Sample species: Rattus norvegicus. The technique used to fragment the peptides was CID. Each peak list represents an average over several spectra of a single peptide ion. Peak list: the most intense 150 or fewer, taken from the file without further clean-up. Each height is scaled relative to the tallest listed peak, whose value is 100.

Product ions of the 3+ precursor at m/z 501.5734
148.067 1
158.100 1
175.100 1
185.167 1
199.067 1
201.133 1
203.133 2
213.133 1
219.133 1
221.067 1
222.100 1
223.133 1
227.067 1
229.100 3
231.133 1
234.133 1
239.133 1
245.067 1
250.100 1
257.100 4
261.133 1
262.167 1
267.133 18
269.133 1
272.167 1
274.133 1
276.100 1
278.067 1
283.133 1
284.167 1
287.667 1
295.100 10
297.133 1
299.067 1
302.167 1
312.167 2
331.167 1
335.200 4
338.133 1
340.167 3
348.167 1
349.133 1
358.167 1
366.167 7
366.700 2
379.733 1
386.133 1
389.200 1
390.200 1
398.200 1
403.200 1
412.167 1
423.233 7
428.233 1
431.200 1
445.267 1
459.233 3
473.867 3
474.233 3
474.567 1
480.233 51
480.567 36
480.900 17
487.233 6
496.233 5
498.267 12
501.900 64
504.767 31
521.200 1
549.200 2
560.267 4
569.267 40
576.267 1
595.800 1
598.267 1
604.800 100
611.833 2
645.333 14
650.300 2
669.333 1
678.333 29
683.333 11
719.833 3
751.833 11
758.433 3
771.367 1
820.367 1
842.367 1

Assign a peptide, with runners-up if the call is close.
M(+15.99)FAEYLASENRR
Estimated confidence: secure, 99%
Next best: none

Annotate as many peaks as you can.
y3^2	223.13
b2	295.10
y5^2	331.17
y6-NH3^2	358.17
y6^2	366.70
y7^2	423.23
y3-NH3	428.23
y3	445.27
precursor-CH4SO^3	480.23
precursor-CH4SO^3 13C	480.57
precursor-CH4SO^3 13C2	480.90
y8-NH3^2	496.23
y8^2	504.77
y9-H2O^2	560.27
y9^2	569.27
y10-H2O^2	595.80
y10^2	604.80
y11-H2O^2	669.33
y11^2	678.33
b7	842.37

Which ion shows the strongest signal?
For m/z 604.800, the assignment is y10^2: the last 10 residues (AEYLASENRR), charge 2+.